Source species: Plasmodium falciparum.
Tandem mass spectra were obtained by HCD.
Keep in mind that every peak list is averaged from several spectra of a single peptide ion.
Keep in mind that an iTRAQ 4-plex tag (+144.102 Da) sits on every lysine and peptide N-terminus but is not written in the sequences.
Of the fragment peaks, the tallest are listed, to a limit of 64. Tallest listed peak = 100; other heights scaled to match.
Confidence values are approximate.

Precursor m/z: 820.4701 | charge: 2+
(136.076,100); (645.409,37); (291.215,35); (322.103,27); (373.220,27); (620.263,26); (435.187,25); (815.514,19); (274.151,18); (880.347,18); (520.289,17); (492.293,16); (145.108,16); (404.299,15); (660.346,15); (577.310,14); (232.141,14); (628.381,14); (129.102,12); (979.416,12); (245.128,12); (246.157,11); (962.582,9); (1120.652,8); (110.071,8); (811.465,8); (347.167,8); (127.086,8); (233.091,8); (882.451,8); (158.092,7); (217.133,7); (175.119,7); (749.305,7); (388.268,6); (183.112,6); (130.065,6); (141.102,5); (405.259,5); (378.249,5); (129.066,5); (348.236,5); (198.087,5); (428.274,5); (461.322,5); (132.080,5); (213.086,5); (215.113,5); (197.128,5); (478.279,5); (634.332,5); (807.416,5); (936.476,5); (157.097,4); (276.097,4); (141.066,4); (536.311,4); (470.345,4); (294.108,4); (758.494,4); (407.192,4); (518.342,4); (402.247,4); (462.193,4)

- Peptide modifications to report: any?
  No modifications to list.

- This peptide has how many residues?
  The peptide is 13 residues long.

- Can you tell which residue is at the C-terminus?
  It is arginine (R).

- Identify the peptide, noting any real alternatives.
  1) EVFGTFGIPFLLR (99%)

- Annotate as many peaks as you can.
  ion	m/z
intact tag	145.108
y_1-NH3	158.092
y_1	175.119
a_1	246.157
b_1	274.151
b_2	373.220
a_3	492.293
b_3	520.289
b_4	577.310
y_5-NH3	628.381
y_5	645.409
b_5-H2O	660.346
y_6	758.494
b_6-H2O	807.416
precursor-H2O++	811.465
y_7	815.514
b_7	882.451
y_8	962.582
y_10	1120.652

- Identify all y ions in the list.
  y1, y5, y6, y7, y8 and y10.

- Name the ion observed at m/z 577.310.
  m/z 577.310 is b_4: the first 4 residues (EVFG), charge 1+.

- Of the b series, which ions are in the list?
  b1, b2, b3, b4 and b7.